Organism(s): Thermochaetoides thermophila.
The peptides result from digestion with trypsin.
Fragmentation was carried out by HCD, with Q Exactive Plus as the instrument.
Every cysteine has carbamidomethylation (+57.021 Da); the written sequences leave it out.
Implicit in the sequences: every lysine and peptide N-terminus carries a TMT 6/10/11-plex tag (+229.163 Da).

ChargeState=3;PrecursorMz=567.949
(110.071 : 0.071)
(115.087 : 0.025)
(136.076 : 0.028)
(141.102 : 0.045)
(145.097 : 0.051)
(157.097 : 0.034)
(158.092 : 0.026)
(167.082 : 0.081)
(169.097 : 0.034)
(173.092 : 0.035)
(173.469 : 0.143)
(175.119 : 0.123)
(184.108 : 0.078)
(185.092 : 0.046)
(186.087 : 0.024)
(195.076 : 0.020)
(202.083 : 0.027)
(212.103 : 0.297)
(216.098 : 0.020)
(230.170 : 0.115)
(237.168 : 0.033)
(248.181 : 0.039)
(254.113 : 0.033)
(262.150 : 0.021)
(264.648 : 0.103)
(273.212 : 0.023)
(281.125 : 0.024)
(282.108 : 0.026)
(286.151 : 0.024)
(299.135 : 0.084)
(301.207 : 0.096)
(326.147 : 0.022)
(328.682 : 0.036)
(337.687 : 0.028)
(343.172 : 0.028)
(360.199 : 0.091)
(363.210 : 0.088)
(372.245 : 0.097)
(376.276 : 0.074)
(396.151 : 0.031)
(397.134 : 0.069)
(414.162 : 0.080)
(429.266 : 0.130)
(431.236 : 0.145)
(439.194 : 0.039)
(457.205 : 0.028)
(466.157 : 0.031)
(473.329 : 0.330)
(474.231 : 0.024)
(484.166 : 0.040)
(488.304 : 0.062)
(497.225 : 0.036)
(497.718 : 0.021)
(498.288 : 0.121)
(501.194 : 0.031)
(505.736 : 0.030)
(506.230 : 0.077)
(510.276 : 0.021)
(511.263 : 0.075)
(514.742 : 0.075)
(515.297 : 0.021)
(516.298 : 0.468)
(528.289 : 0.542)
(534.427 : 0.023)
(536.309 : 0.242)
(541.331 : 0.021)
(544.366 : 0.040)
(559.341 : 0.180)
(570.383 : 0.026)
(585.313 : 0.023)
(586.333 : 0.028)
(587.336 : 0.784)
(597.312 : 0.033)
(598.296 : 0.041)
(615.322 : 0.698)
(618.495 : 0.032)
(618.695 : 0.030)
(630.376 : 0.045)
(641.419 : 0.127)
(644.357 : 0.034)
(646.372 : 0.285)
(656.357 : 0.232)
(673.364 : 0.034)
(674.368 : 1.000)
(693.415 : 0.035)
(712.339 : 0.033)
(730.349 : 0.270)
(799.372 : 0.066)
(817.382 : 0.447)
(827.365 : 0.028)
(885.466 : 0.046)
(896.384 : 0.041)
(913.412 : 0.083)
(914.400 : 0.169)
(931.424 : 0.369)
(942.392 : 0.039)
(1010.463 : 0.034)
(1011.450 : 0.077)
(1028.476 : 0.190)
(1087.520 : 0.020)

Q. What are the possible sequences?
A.
  AAGSASPNSDSPAGQR 99%

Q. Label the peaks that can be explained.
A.
141.10 → int PA-CO
157.10 → int SP-CO
158.09 → y1-NH3
167.08 → int SP-H2O
169.10 → int PA
175.12 → y1
184.11 → int PN-CO
185.09 → int SP
186.09 → int GQ
202.08 → int NS
212.10 → int PN
216.10 → int AGS
230.17 → whole tag
264.65 → y5++
273.21 → a1
281.13 → int SPN-H2O
286.15 → y2-NH3
299.14 → int SPN
301.21 → b1
343.17 → y3-NH3
360.20 → y3
372.25 → b2
414.16 → int PNSD
429.27 → b3
431.24 → y4
457.21 → y9-H2O++
488.30 → a4
498.29 → b4-H2O
501.19 → int PNSDS
505.74 → y10-H2O++
506.23 → y10-NH3++
511.26 → y5-NH3
514.74 → y10++
516.30 → b4
528.29 → y5
559.34 → a5
587.34 → b5
597.31 → y6-H2O
598.30 → y6-NH3
615.32 → y6
646.37 → a6
656.36 → b6-H2O
674.37 → b6
712.34 → y7-H2O
730.35 → y7
799.37 → y8-H2O
817.38 → y8
885.47 → b8
913.41 → y9-H2O
914.40 → y9-NH3
931.42 → y9
1010.46 → y10-H2O
1011.45 → y10-NH3
1028.48 → y10
1087.52 → b10

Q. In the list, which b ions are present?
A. b1, b2, b3, b4, b5, b6, b8 and b10.